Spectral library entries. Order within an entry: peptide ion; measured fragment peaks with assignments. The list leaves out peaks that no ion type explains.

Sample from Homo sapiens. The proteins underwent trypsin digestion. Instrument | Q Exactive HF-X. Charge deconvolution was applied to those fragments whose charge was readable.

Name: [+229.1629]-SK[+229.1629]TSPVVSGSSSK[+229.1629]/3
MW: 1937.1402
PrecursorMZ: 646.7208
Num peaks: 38
145.061 2 int SG
169.134 5 int PV-28
197.129 5 int PV
230.171 35 whole tag
317.203 2 b1
376.276 12 y1
463.308 16 y2
550.341 16 y3
637.373 13 y4
674.461 6 b2
694.395 26 y5
694.912 4 b10^2
747.514 8 a3
763.417 3 y6-18
775.509 16 b3
781.427 60 y6
834.546 28 a4
844.531 13 b4-18
862.541 67 b4
880.497 34 y7
931.599 17 a5
941.584 7 b5-18
959.593 7 b5
979.563 4 y8
1030.668 85 a6
1058.663 100 b6
1076.618 12 y9
1129.737 16 a7
1157.732 37 b7
1163.650 3 y10
1216.770 2 a8
1226.752 4 b8-18
1244.763 16 b8
1283.775 4 b9-18
1301.785 8 b9
1370.807 3 b10-18
1457.840 2 b11-18
1938.151 81 p
Confidence in the match: 0.99

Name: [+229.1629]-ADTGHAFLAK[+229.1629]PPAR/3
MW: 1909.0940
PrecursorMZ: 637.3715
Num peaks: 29
110.072 40 H immonium
112.087 4 R-17 immonium
120.081 5 F immonium
175.119 31 y1
230.171 100 whole tag
273.213 5 a1
301.208 6 b1
326.181 4 y3-17
416.236 17 b2
423.236 13 y4-17
440.263 27 y4
517.284 4 b3
556.295 21 b4-18
574.305 29 b4
683.370 29 a5
711.364 48 b5
782.402 31 b6
797.522 5 y5
868.560 15 y6
901.476 6 a7
929.470 11 b7
981.644 12 y7
1113.591 4 b9
1128.713 11 y8
1199.751 11 y9
1442.855 4 a10
1470.853 13 b10
1494.881 7 y12
1910.107 82 p
Confidence in the match: 0.99

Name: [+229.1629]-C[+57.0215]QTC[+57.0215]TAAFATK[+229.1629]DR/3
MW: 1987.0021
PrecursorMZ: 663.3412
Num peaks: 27
112.087 7 R-17 immonium
120.081 32 F immonium
133.043 15 C(cam) immonium
175.120 100 y1
230.171 74 whole tag
362.207 16 a1
390.202 27 b1
518.261 23 b2
591.314 10 a3
601.298 9 b3-18
619.309 37 b3
731.427 7 y4-17
748.454 11 y4
779.339 11 b4
802.464 10 y5-17
819.492 20 y5
862.378 11 b5-18
933.415 11 b6-18
949.533 7 y6-17
951.425 16 b6
966.560 17 y6
1022.463 21 b7
1037.598 26 y7
1108.635 15 y8
1209.682 13 y9
1369.712 18 y10
1581.798 8 y12-17
Confidence in the match: 0.99

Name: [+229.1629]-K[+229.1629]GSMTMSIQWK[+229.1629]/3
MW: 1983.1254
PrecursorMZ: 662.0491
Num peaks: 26
101.071 9 Q immonium
104.053 4 M immonium
159.092 7 W immonium
230.171 100 whole tag
376.277 50 y1
482.290 12 b5^2
562.357 30 y2
587.430 5 b1
673.389 10 y3-17
690.416 13 y3
703.489 4 a3
731.484 8 b3
803.499 3 y4
834.529 17 a4
862.524 12 b4
890.534 7 y5
935.578 15 a5
945.563 4 b5-18
963.572 3 b5
1066.618 12 a6
1094.613 24 b6
1153.652 11 a7
1163.635 18 b7-18
1181.646 44 b7
1276.720 4 b8-18
1294.730 7 b8
Confidence in the match: 0.99